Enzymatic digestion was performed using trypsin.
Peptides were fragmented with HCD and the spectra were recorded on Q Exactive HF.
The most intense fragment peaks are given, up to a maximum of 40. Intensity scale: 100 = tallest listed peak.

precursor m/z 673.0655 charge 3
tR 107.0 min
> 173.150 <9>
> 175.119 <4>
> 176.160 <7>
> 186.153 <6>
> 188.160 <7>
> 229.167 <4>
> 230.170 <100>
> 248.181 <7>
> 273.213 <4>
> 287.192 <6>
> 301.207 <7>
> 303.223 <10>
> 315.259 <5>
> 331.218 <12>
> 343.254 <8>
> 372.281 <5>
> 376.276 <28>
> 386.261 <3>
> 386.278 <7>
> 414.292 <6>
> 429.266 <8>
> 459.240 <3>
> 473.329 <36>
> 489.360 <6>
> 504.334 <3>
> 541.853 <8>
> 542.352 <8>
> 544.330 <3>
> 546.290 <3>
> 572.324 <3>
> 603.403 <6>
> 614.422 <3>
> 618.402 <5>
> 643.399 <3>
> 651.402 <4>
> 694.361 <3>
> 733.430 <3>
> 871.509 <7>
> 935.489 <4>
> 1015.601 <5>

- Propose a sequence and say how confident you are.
  [+229.1629]-LAK[+229.1629]PVDSDDEIK[+229.1629] [almost certain, 99%]

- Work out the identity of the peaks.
  230.170 is intact tag, 315.259 is a1, 343.254 is b1, 376.276 is y1, 386.278 is b3^2, 414.292 is b2, 459.240 is y6-H2O^2, 489.360 is y2, 541.853 is b6^2, 542.352 is b6^2 13C, 618.402 is y3, 733.430 is y4, 935.489 is y6

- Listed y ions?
  y1, y2, y3, y4 and y6.